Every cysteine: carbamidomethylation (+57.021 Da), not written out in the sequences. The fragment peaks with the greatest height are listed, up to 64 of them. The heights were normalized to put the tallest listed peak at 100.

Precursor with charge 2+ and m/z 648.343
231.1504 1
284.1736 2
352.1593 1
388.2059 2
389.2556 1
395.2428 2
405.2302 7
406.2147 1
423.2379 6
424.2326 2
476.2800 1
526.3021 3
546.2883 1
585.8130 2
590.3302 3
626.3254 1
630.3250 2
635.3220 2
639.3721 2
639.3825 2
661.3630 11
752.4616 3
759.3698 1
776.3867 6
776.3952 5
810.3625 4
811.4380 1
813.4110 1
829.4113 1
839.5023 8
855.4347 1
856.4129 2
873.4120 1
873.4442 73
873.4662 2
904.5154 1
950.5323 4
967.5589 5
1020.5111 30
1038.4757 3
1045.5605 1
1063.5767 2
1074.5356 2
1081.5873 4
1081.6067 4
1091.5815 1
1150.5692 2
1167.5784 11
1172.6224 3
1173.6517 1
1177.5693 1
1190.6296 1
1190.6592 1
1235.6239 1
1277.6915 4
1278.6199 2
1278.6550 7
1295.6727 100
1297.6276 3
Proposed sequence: KFFPDANSTLR [99%]
Chemical formula: C59H90N16O17
Calculated monoisotopic mass: 1294.6670 Da
Explained intensity: 73%
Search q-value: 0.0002
Observed mass: 1294.671 Da
Labelled peaks:
| m/z | ion |
|---|---|
| 1295.6727 | parent |
| 873.4442 | y8 |
| 1020.5111 | y9 |
| 1167.5784 | y10 |
| 661.3630 | y6 |
| 405.2302 | b3-H2O |
| 776.3867 | y7 |
| 423.2379 | b3 |
| 590.3302 | y5 |
| 395.2428 | a3 |
| 856.4129 | y8-NH3 |
| 1150.5692 | y10-NH3 |
| 635.3220 | b5 |
| 389.2556 | y3 |
| 476.2800 | y4 |
| 406.2147 | b3-NH3 |
| 759.3698 | y7-NH3 |
| 855.4347 | y8-H2O |

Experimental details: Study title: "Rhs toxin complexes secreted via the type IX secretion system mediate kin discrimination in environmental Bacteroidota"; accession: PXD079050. The sample was prepared from Chryseobacterium nematophagum. The study asks how Rhs toxin complexes (RtnA, RtnB, RtnC) of Chryseobacterium nematophagum are secreted and whether secretion depends on the type IX secretion system. Culture supernatant proteins (secretomes) from wild type and a T9SS mutant were compared by label-free proteomics, three replicates each. Protein digestion was performed with trypsin. Instrument: timsTOF HT.